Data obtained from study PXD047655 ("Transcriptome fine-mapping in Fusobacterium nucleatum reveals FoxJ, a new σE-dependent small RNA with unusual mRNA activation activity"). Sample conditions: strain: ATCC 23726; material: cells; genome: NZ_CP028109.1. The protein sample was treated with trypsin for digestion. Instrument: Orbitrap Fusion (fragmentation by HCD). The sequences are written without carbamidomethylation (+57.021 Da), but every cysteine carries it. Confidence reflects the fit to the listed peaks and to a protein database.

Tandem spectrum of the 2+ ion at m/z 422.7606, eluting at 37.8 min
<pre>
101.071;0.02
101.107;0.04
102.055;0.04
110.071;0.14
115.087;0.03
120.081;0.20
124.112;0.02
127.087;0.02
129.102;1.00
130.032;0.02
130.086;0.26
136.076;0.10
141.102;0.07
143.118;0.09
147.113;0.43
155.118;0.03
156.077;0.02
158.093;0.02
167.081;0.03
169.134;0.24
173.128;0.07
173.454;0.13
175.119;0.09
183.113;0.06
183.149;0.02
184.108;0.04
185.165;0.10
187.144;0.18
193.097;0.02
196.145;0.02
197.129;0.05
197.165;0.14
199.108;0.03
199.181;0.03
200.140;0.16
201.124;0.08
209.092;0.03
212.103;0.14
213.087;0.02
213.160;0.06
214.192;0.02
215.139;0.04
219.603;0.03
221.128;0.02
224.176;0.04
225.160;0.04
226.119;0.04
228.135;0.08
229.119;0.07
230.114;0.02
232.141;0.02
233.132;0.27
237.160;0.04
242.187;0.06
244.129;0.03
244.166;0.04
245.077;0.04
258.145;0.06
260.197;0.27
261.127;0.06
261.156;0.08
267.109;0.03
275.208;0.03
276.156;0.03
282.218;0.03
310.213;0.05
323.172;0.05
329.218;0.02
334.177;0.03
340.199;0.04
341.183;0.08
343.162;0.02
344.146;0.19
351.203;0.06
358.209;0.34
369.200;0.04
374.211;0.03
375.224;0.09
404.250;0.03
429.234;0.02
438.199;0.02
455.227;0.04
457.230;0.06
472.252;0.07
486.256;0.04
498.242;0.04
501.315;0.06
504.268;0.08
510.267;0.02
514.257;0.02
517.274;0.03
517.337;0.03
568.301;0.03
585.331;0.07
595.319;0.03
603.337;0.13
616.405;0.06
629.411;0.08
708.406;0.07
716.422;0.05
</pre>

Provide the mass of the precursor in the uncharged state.
First m/z − 1.00728, then × 2: 843.507 Da.

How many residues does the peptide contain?
Residue count: 7.

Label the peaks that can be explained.
y1: 147.113
y2: 260.197
y3: 375.224
y4: 504.268
y5: 603.337
y6: 716.422
b2: 242.187
b5: 585.331
y1-H2O: 129.102
y1-NH3: 130.086
y4-H2O: 486.256
b2-H2O: 224.176
b2-NH3: 225.160
b5-NH3: 568.301
a1: 101.107
a2: 214.192
internal-VED: 344.146
internal-IVED: 457.230
imm. E: 102.055

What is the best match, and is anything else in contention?
KIVEDLK 98%

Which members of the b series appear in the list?
b2 and b5.